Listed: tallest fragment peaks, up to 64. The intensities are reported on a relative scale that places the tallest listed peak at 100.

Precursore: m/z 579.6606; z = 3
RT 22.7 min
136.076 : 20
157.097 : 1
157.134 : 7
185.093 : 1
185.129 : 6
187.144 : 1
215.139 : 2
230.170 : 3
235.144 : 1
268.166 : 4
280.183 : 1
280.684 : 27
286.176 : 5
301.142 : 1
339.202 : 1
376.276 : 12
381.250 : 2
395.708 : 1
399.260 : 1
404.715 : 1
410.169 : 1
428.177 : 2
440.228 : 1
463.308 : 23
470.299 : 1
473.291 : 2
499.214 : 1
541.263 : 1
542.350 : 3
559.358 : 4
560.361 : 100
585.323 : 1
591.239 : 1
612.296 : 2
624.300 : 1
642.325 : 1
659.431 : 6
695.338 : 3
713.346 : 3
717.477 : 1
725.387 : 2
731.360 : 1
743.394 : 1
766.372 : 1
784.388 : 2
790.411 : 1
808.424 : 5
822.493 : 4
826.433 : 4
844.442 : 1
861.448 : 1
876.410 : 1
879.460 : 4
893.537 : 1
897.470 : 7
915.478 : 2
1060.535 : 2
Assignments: imm Y at 136.08; int(PS-CO) at 157.10; a2 at 157.13; int(PS) at 185.09; b2 at 185.13; int(LT-CO) at 187.14; int(LT) at 215.14; intact tag at 230.17; b3-H2O at 268.17; y3++ at 280.68; b3 at 286.18; y1 at 376.28; b4-H2O at 381.25; b4 at 399.26; y2 at 463.31; b5 at 470.30; y3-H2O at 542.35; y3 at 560.36; b6 at 585.32; y4 at 659.43; b8-H2O at 725.39; b8 at 743.39; y5 at 822.49; b9-H2O at 826.43; b9 at 844.44; y6 at 893.54; b10-H2O at 897.47; b10 at 915.48; b11-H2O at 1060.54
Assignment: ALTLADGTTAYVPSK[TMT6plex] [very strong]
Calculated monoisotopic mass: 1735.9559 Da | Precursor error: +2.3 ppm | Explained intensity: 84% | Bond coverage: 12 of 14 | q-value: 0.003

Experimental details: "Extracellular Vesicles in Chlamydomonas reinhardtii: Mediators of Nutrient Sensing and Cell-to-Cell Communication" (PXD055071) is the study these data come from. Derived from Chlamydomonas reinhardtii. The sample: material: extracellular vesicles from culture medium. Digestion enzyme: trypsin. MS instrument: Orbitrap Fusion | fragmentation: HCD.